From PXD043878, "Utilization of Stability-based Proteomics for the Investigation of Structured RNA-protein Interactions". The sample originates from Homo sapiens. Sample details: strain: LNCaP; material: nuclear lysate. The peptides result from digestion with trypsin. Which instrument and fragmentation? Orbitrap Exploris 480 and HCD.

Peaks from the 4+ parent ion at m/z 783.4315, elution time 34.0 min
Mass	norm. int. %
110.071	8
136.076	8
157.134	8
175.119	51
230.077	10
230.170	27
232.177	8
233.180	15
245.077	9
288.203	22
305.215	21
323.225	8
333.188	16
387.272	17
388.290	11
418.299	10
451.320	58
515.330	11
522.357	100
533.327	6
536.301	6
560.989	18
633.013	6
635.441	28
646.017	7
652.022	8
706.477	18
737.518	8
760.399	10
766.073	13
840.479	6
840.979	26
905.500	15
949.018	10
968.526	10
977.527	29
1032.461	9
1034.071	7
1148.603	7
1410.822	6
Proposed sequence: (tmtpro)-RK(tmtpro)ELSQNTDESGLNDEAIAK(tmtpro), 0.99
Intensity explained: 59% | Cleavages seen: 10 of 19 | Protein: Replication factor C subunit 1 (RFC1, P35251) | Protein positions: 186-205 | Neutral mass: 3129.697 Da | Order taken from the database: R1-D9, N14-D15
Peak identities: y1 +K(tmtpro) (451.320), y2 +A (522.357), y3 +I (635.441), y4 +A (706.477), b9++ (840.979), b9+++ (560.989), b10++ +E (905.500), b11++ +S (949.018), b11+++ (633.013), b12++ +G (977.527), b12+++ (652.022), b13++ +L (1034.071), b15++ +ND (1148.603), b15+++ (766.073), b12-H2O++ (968.526), internal ND (230.077), internal DE (245.077), intact tag (305.215)